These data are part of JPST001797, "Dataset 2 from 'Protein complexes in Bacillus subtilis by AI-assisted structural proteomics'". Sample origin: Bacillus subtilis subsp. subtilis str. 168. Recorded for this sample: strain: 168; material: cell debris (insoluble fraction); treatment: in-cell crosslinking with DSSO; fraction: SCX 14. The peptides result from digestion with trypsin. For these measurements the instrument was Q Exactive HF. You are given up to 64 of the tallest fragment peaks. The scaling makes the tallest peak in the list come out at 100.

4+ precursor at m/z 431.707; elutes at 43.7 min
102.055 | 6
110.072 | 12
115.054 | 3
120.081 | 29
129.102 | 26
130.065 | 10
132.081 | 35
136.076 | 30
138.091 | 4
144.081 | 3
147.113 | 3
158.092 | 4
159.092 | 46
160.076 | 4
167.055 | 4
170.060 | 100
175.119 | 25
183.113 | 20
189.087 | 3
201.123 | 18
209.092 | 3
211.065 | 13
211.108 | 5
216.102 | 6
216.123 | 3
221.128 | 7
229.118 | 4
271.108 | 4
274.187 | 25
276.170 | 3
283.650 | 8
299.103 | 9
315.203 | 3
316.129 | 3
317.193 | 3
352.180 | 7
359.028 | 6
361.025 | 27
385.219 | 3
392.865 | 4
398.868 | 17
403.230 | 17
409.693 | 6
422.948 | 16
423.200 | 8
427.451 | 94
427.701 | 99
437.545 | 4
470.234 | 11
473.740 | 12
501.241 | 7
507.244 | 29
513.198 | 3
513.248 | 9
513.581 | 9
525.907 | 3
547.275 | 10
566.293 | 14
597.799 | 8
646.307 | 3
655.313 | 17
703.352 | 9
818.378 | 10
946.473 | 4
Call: WEVDTFKDHYEVR
P(correct): 0.99
Also possible: nothing close
Backbone bonds with an ion: 12 of 12
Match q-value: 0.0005
Observed mass: 1722.799 Da
Order not fixed by the main ion series: none
Peak labels: 175.119 (y1); 274.187 (y2); 403.230 (y3); 566.293 (y4); 283.650 (y4++); 703.352 (y5); 352.180 (y5++); 818.378 (y6); 409.693 (y6++); 946.473 (y7); 473.740 (y7++); 547.275 (y8++); 597.799 (y9++); 398.868 (y9+++); 655.313 (y10++); 470.234 (y11+++); 513.248 (y12+++); 316.129 (b2); 158.092 (y1-NH3); 385.219 (y3-H2O); 646.307 (y10-H2O++); 427.451 (parent-NH3++++); 201.123 (internal EV-CO); 211.108 (internal EV-H2O); 229.118 (internal EV); 276.170 (internal FK); 102.055 (imm. E); 110.072 (imm. H); 120.081 (imm. F); 136.076 (imm. Y); 159.092 (imm. W); 427.701 (parent-NH3++++ M+1); 513.581 (y12+++ M+1)